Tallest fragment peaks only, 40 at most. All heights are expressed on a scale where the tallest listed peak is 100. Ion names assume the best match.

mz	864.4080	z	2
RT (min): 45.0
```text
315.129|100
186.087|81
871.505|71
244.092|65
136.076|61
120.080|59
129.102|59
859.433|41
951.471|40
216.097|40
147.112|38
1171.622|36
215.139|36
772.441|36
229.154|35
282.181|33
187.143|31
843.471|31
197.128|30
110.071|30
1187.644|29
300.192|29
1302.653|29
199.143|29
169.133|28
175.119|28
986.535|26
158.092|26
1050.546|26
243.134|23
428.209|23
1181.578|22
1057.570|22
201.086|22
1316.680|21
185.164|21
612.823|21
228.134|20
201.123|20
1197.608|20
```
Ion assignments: none made
Candidate sequences: no reliable match

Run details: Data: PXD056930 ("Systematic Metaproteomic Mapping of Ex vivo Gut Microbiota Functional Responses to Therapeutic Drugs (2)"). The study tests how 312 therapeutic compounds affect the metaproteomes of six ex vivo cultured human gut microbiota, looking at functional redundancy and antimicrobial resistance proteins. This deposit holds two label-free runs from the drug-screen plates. Sample details: organism: human gut metagenome; material: feces (ex vivo cultured gut microbiota). Proteins were proteolysed with trypsin. Acquired on Orbitrap Exploris 480 with HCD.